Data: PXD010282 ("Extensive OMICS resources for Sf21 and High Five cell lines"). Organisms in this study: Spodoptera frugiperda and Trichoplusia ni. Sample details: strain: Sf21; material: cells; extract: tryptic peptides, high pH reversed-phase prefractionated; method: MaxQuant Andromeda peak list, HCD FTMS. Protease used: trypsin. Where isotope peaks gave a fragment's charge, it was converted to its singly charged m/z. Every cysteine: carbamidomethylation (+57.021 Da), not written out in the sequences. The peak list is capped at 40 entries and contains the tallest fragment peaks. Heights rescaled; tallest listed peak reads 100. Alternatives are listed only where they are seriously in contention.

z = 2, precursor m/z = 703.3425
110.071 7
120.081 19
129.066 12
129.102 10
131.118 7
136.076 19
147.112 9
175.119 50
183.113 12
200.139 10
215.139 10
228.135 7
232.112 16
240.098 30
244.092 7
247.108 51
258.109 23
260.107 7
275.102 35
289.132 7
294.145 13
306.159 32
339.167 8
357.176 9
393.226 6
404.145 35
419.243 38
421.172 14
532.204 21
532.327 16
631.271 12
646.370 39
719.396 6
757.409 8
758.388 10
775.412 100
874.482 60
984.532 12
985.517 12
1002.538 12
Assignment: [Gln->pyro-Glu]-QYEQVENIIMR
Reliability: very strong, 99%
Elemental formula: C61H96N16O20S
Calculated monoisotopic mass: 1404.6708 Da
Mass error: -0.2 ppm
From protein: La protein homolog (LOC118273541, A0A2H1VAV5)
Location: 148-158
Protein's organism: Spodoptera frugiperda
Neutral mass: 1404.670 Da
Residues the ladder does not order: Q1-Y2
Peak annotations: 175.119 y1, 306.159 y2, 419.243 y3, 532.327 y4, 646.370 y5, 775.412 y6, 874.482 y7, 1002.538 y8, 275.102 b2, 404.145 b3, 532.204 b4, 631.271 b5, 289.132 y2-17, 757.409 y6-18, 758.388 y6-17, 984.532 y8-18, 985.517 y8-17, 247.108 a2, 200.139 int QV-28, 228.135 int QV, 240.098 int EQ-18, 244.092 int EN, 258.109 int EQ, 339.167 int EQV-18, 357.176 int EQV, 421.172 int YEQ, 136.076 imm(Y)